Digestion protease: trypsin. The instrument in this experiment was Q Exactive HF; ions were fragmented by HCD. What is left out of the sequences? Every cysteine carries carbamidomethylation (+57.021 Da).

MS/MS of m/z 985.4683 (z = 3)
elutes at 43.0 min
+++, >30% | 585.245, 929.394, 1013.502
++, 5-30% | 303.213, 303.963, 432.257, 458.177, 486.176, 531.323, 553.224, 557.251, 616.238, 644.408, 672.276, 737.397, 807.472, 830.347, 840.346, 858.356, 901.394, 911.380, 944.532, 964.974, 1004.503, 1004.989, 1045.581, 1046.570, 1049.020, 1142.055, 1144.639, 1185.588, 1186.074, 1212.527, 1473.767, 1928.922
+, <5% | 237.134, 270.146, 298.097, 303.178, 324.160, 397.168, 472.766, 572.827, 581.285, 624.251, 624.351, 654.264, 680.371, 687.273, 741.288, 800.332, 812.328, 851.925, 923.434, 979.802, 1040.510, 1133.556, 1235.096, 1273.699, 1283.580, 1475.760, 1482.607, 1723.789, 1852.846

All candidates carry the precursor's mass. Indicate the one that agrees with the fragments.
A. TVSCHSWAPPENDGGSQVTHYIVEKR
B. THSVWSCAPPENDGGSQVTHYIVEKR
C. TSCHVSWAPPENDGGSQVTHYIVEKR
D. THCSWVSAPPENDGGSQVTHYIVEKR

TSCHVSWAPPENDGGSQVTHYIVEKR, choice C. Compare the matched b and y ions: 25 for A, 21 for B, 27 for C and 24 for D.

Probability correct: 0.99
Interpreted peaks: int HV (237.13), int CH (298.10), y2 (303.21), int CHV (397.17), y3 (432.26), y7^2 (472.77), b4 (486.18), y4 (531.32), int PPEND (553.22), a5 (557.25), y9^2 (572.83), b5 (585.25), y5 (644.41), b6-18 (654.26), b6 (672.28), y11^2 (680.37), y13^2 (737.40), y6 (807.47), b7-18 (840.35), y15^2 (851.93), b7 (858.36), a8 (901.39), b8-18 (911.38), b8 (929.39), y7 (944.53), y17^2 (964.97), parent-17^3 (979.80), y18-18^2 (1004.50), y18-17^2 (1004.99), y18^2 (1013.50), y19-17^2 (1040.51), y8 (1045.58), y19^2 (1049.02), y20-17^2 (1133.56), y20^2 (1142.06), y9 (1144.64), y21^2 (1185.59), b22^2 (1212.53), y22^2 (1235.10), y13 (1473.77), y17 (1928.92)